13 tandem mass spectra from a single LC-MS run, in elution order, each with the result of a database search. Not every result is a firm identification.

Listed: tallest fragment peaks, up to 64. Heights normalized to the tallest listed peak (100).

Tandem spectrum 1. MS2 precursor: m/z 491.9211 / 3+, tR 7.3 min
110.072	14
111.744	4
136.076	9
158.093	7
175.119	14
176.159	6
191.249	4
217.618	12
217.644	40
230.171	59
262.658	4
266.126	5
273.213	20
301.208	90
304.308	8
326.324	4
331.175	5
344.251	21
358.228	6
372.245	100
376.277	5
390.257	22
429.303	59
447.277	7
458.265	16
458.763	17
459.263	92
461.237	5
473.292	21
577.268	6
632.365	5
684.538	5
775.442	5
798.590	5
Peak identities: none made
Putative IDs: unassigned

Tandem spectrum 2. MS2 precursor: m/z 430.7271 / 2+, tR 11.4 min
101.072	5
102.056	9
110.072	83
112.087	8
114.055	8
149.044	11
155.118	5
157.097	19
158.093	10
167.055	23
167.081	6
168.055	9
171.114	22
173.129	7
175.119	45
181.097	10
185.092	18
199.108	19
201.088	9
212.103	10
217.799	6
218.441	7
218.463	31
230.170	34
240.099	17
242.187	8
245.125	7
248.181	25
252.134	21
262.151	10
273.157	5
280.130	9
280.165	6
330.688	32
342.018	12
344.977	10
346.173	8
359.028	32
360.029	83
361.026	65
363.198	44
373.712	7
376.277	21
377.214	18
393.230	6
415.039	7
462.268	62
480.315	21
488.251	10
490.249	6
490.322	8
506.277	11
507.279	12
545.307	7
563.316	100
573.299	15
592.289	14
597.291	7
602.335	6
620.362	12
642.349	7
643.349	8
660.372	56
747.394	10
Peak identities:
175.119: y1
262.151: y2
363.198: y3
462.268: y4
563.316: y5
660.372: y6
330.688: y6 2+
747.394: y7
114.055: b1
201.088: b2
158.093: y1-NH3
245.125: y2-NH3
346.173: y3-NH3
545.307: y5-H2O
273.157: y5-H2O 2+
643.349: y6-NH3
280.130: b3-H2O
112.087: Imm-R-NH3
Putative IDs:
* [+42.0106]-ASPTVTSR | 98%
Theoretical neutral mass: 859.4399 Da | Matched intensity: 35% | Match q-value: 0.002 | Residues the ladder does not order: none

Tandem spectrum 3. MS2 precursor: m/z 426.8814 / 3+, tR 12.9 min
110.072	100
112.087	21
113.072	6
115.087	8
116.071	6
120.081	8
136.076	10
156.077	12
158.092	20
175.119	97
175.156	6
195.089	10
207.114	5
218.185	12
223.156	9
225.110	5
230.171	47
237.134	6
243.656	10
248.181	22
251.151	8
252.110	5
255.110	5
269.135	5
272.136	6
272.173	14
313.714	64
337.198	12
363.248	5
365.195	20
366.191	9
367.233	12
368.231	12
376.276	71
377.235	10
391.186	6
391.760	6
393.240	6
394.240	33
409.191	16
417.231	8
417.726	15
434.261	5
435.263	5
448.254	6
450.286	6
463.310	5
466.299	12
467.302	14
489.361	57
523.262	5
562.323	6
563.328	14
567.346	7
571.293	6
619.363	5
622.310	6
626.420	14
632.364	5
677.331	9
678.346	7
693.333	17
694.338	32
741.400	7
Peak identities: none made
Putative IDs: unknown

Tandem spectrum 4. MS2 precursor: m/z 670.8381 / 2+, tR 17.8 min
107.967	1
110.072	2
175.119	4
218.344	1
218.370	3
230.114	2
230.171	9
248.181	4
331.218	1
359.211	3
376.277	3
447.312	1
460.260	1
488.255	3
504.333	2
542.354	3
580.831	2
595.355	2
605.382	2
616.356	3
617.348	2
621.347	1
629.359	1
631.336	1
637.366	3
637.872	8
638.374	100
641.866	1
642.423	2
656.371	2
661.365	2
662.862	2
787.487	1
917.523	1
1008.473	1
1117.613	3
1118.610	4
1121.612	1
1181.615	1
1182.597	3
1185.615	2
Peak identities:
175.119: y1
631.336: b4
1008.473: b7
230.171: cleaved tag
Putative IDs:
* [+229.1629]-DSQAFTESAR | 45%

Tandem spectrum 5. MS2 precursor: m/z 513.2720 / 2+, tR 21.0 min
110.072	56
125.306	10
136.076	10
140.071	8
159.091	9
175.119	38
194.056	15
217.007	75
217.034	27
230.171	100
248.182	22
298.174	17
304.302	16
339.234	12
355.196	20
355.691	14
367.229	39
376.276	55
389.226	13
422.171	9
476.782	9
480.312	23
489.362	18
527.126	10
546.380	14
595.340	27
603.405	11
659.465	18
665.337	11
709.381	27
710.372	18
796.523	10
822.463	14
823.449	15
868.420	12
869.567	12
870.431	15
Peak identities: none made
Putative IDs: unknown

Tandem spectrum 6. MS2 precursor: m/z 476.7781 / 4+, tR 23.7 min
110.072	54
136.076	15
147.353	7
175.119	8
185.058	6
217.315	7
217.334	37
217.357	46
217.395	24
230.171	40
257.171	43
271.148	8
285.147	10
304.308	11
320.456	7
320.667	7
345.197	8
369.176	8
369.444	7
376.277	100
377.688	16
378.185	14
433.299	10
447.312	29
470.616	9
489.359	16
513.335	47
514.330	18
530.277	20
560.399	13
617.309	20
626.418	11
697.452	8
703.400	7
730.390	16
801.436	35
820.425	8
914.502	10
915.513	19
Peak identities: none made
Putative IDs: no reliable match

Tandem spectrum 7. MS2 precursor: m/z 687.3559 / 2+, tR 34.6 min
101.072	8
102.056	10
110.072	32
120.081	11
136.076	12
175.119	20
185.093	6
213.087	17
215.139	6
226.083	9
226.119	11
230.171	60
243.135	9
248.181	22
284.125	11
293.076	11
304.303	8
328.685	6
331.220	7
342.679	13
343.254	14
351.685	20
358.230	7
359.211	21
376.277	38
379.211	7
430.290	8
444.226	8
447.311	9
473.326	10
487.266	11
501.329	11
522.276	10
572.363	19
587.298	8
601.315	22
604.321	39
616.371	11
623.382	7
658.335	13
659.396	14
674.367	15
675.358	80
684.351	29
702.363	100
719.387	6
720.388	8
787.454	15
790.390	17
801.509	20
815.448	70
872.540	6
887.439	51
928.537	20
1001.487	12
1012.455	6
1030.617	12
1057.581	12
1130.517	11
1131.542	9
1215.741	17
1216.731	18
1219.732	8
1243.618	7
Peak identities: none made
Putative IDs: unassigned
Some peaks fit a peptide that may have been co-isolated: [+229.1629]-QENTIIENPDAPQGFR (3+), giving y1 175.119, y3 379.211, b3 601.315, y5 604.321, y6 675.358, b4 702.363, y7 790.390, b5 815.448, y8 887.439, y10 1130.517

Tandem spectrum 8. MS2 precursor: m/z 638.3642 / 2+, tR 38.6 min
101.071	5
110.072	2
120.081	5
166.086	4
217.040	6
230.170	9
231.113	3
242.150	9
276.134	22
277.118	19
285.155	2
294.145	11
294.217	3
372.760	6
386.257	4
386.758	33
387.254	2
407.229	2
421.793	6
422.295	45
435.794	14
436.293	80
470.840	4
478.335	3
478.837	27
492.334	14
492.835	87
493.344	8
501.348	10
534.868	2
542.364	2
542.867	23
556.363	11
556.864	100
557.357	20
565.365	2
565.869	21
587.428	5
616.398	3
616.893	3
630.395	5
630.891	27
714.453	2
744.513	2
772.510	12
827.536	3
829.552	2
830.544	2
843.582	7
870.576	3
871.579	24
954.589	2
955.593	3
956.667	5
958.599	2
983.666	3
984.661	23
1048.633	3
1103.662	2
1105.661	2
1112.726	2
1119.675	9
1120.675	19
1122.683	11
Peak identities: none made
Putative IDs: not identified

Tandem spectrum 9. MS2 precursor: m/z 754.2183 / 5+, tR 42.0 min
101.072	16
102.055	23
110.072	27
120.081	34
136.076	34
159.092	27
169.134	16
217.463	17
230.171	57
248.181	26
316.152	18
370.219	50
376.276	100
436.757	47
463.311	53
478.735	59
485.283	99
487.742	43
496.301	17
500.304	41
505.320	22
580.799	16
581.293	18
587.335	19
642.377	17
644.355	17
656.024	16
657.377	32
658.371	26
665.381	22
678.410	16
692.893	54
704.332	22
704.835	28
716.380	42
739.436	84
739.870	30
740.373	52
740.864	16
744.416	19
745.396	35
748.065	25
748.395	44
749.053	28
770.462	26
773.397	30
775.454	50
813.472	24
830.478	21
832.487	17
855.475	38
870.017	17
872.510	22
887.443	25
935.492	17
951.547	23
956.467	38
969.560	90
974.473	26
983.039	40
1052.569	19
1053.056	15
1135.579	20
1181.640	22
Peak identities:
692.893: y10 2+
855.475: y13 2+
983.039: y16 2+
500.304: b3
496.301: b8 2+
832.487: b6-NH3
665.381: b12-H2O 2+
744.416: b14-H2O 2+
101.072: Imm-Q
102.055: Imm-E
110.072: Imm-H
230.171: cleaved tag
Putative IDs:
* [+229.1629]-AQAVHIAAPSATASTPVPSAPIDPQAQLEADK[+229.1629]R | 50%

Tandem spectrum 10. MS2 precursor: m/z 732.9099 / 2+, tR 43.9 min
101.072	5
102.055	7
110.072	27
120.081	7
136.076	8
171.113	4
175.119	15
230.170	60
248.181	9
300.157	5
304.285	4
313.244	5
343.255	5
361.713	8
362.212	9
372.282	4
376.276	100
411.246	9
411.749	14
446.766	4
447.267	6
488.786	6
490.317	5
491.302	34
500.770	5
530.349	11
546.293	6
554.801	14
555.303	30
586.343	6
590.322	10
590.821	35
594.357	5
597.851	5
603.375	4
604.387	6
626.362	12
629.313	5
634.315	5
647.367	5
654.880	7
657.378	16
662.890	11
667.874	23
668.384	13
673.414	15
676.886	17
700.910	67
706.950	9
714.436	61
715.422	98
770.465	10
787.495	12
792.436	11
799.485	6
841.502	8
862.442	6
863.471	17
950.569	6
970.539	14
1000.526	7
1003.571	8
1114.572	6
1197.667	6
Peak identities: none made
Putative IDs: unassigned

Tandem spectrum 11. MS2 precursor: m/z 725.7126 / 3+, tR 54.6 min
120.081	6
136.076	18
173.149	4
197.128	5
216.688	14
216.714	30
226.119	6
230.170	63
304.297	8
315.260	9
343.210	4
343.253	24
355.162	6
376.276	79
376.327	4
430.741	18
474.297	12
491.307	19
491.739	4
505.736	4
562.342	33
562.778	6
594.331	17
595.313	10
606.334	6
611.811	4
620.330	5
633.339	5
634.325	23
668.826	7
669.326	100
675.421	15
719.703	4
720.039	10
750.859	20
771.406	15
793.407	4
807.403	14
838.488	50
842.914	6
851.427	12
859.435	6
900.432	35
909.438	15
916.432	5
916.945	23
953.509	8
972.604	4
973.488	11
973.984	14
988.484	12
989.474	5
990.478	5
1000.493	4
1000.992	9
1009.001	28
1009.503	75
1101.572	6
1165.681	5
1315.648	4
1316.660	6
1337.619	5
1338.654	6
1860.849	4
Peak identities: none made
Putative IDs: unassigned

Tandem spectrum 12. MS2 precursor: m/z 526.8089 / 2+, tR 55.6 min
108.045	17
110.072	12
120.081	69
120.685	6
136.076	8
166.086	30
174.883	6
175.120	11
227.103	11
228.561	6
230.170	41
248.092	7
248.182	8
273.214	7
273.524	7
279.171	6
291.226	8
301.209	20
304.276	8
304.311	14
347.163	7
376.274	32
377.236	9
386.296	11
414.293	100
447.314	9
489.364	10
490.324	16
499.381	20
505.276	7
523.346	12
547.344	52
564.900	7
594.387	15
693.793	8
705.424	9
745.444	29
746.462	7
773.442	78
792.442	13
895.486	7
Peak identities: none made
Putative IDs: no peptide assigned

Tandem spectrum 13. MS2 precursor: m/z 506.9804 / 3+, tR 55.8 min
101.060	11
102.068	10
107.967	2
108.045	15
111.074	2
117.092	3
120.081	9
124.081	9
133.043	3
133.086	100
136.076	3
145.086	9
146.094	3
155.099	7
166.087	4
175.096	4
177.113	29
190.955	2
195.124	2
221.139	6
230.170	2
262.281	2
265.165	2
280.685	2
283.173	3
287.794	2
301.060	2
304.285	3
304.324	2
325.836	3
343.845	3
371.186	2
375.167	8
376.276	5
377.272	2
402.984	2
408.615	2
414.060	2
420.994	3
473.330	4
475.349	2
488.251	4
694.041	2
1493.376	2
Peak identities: none made
Putative IDs: none found

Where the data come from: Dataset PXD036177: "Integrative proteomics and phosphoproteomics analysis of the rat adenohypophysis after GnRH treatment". Species sampled: Rattus norvegicus. Sample details: material: adenohypophysis; multiplexed conditions: negative control and GnRH (gonadorelin) treated. The proteins were cleaved with trypsin. These are HCD spectra acquired on Q Exactive HF.